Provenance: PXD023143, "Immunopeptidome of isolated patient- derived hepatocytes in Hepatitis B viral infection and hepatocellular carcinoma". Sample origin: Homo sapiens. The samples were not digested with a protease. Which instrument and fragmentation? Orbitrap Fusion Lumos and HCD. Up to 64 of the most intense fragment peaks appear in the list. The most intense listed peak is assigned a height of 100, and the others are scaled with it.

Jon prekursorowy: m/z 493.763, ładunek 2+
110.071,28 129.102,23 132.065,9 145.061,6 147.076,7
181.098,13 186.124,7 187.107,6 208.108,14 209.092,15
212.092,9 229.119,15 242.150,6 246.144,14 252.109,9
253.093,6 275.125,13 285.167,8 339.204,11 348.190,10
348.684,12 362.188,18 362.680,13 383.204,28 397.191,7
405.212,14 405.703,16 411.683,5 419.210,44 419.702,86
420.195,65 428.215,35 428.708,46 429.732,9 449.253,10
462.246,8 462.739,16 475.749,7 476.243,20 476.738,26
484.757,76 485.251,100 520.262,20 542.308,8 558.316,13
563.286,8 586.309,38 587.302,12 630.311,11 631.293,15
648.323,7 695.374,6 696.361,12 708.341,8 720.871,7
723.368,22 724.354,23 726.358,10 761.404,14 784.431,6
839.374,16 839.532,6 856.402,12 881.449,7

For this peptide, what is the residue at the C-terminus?
Leucine or isoleucine, written L/I.

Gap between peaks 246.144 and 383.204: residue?
The spacing comes out at 137.060. That corresponds to histidine (H), residue mass 137.059.

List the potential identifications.
QPLQHHNL
Reliability: 99%

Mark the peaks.
246.144 = y2, 383.204 = y3, 520.262 = y4, 648.323 = y5, 761.404 = y6, 429.732 = y7^2+, 339.204 = b3, 428.215 = b7^2+, 229.119 = y2-17, 631.293 = y5-17, 208.108 = b2-18, 209.092 = b2-17, 449.253 = b4-18, 586.309 = b5-18, 723.368 = b6-18, 724.354 = b6-17, 362.188 = b6-18^2+, 362.680 = b6-17^2+, 419.210 = b7-18^2+, 419.702 = b7-17^2+, 484.757 = prec-18^2+, 485.251 = prec-17^2+, 242.150 = internal LQ, 252.109 = internal HN, 275.125 = internal HH, 110.071 = immonium H

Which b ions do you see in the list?
b3 and b7.